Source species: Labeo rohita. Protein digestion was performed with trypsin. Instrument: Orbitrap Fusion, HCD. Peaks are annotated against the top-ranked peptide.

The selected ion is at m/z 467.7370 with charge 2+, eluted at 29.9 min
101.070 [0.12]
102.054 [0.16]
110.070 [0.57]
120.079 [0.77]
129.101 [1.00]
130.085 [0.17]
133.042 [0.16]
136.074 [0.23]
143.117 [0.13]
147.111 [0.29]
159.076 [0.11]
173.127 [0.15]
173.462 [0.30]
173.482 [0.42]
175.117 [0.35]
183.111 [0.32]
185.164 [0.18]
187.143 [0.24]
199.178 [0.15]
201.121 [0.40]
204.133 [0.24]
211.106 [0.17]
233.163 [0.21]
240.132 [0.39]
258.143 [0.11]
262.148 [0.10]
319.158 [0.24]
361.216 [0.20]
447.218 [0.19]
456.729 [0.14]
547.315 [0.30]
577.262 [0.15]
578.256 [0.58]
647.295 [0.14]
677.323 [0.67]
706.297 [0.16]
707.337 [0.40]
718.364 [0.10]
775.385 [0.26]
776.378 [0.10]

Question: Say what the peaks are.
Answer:
immonium Q 101.070
y1-H2O 129.101
y1-NH3 130.085
y1 147.111
y2 204.133
b3-H2O 240.132
b3 258.143
y3 319.158
y4 447.218
y5 578.256
y6 677.323

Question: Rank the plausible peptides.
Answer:
#1 GSIVMQDGK, 99%

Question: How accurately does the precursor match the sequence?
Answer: Using the theoretical m/z of 467.7368, one obtains an error of +0.5 ppm.

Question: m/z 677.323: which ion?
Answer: The peak at m/z 677.323 belongs to y6, i.e. the last 6 residues (VMQDGK), charge 1+.

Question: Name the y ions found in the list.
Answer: y1, y2, y3, y4, y5 and y6.